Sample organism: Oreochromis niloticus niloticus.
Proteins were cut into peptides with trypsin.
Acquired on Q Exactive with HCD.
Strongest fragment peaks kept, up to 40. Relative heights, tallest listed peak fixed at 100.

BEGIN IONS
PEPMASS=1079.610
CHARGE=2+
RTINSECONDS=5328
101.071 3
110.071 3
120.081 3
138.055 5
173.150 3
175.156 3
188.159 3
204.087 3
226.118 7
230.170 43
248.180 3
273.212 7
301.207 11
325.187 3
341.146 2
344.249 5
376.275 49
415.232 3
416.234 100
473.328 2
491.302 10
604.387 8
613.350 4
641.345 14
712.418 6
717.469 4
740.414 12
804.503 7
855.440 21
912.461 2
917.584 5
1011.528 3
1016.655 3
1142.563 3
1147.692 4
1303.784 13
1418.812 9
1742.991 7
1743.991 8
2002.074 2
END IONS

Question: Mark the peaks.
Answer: 101.071 = imm(Q), 226.118 = internal PQ, 230.170 = whole tag, 273.212 = a1, 301.207 = b1, 325.187 = internal PQV, 341.146 = internal DPQ, 376.275 = y1, 416.234 = b2, 491.302 = y2, 604.387 = y3, 613.350 = a4, 641.345 = b4, 712.418 = a5, 717.469 = y4, 740.414 = b5, 804.503 = y5, 855.440 = b6, 912.461 = b7, 917.584 = y6, 1011.528 = b8, 1016.655 = y7, 1142.563 = b9, 1147.692 = y8, 1303.784 = y10, 1418.812 = y11, 1742.991 = y14, 1743.991 = y14 M+1

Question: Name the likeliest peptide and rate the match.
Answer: [TMT6plex]-ADPQVN[Deamidated]GVMVLSLLDK[TMT6plex] 99%